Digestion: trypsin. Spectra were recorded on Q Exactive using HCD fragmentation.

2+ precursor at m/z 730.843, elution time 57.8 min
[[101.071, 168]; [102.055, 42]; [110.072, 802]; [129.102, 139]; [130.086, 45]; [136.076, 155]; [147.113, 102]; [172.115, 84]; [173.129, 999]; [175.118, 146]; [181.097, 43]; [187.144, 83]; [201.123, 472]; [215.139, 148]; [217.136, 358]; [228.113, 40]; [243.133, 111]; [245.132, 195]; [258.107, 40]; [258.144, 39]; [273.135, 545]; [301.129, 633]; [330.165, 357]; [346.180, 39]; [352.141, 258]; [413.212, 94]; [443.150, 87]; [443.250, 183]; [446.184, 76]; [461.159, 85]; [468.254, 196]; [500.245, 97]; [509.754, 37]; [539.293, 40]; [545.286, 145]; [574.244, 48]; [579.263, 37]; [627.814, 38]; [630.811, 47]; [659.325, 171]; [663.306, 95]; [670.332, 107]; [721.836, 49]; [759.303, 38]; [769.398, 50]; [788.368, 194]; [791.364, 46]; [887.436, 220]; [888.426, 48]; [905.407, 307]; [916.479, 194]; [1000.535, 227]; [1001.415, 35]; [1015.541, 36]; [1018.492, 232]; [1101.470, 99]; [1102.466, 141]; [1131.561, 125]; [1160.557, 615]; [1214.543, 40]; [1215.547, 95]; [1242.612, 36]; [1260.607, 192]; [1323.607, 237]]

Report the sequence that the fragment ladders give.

Taking the precursor at m/z 730.843 with its charge of 2+, we get a neutral mass of 1459.671 Da.

The y ladder begins at 19.018 (water plus a proton) and is read from the C-terminus:
y1 175.118: +156.100 = R
y 545.286: +370.168 = a gap, left open
y 659.325: +114.039 = N
y 788.368: +129.043 = E
y 887.436: +99.068 = V
y 1000.535: +113.099 = L/I
y 1160.557: +160.022 = C(+57.02)
y 1323.607: +163.050 = Y
Between the last y ion and the whole peptide (MH+): 137.07 = H

The b-ion series, read from the N-terminus, with a start of 1.007 (one proton):
b2 301.129: +300.122 = possibly H + Y, or N + W (order not shown)
b3 461.159: +160.030 = C(+57.02)
b4 574.244: +113.085 = L/I

Together the steps give HYC[+57.0215]LVEN[gap 370.168]R, with each open stretch written as its mass. L is written for L/I.

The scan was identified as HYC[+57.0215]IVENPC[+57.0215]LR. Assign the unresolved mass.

The gap of 370.168 is PC[+57.0215]L, calculated 370.167.
Calculated mass 1459.670 Da; observed 1459.671 Da.

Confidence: 0.99
What each peak is: 102.055 -> E immonium, 110.072 -> H immonium, 136.076 -> Y immonium, 175.118 -> y1, 273.135 -> a2, 301.129 -> b2, 330.165 -> y5++, 443.150 -> b3-H2O, 461.159 -> b3, 545.286 -> y4, 574.244 -> b4, 659.325 -> y5, 721.836 -> prec-H2O++, 788.368 -> y6, 887.436 -> y7, 1000.535 -> y8, 1160.557 -> y9, 1323.607 -> y10